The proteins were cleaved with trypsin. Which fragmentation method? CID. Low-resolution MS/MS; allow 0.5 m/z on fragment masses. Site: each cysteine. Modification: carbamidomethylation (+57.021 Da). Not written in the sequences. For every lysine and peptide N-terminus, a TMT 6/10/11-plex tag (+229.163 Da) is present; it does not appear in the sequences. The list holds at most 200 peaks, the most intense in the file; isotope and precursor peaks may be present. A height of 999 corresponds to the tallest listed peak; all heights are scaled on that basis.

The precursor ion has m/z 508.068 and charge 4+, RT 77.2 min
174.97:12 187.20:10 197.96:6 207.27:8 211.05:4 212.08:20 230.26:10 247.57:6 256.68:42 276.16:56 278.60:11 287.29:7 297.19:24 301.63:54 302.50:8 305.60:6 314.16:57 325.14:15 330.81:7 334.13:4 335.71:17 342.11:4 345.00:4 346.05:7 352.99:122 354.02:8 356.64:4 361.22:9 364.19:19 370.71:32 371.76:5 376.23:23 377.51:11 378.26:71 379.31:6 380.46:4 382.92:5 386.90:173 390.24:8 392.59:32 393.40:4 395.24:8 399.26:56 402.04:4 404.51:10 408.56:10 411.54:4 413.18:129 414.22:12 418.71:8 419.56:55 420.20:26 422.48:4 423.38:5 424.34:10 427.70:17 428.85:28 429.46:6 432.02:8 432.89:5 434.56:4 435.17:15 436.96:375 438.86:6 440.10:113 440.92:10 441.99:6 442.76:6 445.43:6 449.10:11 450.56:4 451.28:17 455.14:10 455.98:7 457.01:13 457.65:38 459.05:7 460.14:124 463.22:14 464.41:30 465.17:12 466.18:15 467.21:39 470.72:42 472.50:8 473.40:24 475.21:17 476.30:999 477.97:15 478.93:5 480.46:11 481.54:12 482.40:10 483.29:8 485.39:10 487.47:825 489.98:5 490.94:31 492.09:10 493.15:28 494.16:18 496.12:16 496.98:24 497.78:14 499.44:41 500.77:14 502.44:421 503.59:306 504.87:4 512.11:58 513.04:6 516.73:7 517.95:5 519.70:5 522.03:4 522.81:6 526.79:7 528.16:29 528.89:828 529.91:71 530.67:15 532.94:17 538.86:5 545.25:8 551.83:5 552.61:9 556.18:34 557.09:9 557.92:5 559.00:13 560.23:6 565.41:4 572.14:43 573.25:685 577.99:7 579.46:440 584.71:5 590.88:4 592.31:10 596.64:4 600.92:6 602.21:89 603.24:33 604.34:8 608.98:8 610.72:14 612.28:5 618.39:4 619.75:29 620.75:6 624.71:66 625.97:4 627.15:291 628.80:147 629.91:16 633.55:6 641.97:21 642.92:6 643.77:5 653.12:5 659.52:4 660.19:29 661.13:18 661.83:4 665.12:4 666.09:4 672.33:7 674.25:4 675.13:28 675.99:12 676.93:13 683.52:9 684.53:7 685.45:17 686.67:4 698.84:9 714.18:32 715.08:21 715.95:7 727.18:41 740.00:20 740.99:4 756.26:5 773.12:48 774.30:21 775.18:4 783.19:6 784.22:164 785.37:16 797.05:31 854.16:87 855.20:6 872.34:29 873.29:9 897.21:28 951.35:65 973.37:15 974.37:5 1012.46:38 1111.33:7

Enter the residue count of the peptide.
Residues: 12.

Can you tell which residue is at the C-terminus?
Lysine (K)

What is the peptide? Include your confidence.
SEITLVTPKPEK - 98%

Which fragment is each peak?
376.23 is y1 | 602.21 is y3 | 579.46 is y6²⁺ | 386.90 is y6³⁺ | 628.80 is y7²⁺ | 436.96 is b6²⁺ | 487.47 is b7²⁺ | 528.89 is y10³⁺ or y5²⁺ | 603.24 is y3 M+1

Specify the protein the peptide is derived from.
Coatomer subunit gamma-2 (Copg2, Q9QXK3), residues 591 to 602.